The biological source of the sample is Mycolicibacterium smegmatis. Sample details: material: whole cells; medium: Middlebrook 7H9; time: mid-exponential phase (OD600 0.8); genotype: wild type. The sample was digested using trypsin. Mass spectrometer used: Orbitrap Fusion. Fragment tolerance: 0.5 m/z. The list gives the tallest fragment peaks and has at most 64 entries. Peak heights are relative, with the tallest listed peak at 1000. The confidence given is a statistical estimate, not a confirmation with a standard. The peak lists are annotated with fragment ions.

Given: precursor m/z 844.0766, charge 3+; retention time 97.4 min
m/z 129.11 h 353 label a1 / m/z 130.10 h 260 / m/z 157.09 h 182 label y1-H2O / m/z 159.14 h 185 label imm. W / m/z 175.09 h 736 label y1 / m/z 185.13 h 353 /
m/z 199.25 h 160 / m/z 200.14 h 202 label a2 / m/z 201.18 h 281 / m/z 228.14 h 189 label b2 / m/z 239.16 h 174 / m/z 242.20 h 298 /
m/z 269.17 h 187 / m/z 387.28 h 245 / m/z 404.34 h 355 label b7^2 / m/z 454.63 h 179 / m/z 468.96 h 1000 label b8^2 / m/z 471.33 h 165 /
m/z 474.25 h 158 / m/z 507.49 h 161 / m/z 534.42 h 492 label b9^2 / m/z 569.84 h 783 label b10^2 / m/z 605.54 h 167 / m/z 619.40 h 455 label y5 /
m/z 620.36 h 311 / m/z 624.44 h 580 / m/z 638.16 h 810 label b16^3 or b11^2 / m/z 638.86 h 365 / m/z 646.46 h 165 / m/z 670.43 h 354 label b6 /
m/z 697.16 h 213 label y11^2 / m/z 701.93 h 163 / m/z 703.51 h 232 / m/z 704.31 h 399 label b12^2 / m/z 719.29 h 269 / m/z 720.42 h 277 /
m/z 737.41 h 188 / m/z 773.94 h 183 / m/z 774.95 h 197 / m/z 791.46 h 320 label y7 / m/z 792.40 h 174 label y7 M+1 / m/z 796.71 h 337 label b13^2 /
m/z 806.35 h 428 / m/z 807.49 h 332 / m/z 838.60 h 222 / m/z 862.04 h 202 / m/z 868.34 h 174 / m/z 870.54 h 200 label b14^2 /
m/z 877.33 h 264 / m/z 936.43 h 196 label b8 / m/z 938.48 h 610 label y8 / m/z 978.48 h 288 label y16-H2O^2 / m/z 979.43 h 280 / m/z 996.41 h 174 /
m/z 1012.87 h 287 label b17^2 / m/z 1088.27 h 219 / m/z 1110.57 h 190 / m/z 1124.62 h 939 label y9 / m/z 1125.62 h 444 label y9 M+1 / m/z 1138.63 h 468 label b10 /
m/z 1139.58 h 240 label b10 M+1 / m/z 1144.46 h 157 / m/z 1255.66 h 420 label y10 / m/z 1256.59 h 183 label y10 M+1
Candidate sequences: {"RAETVLHEMAHMWFGDLVTMR": "99%"}
Elemental formula: C111H172N32O30S3
Calculated monoisotopic mass: 2529.2079 Da
Precursor error: +0.0 ppm
Matched intensity: 59%
From protein: Aminopeptidase N (MSMEI_4573, I7FI17)
Protein's organism: Mycolicibacterium smegmatis
Stretches of unproven order: R1-A2, E3-L6, G15-D16, V18-M20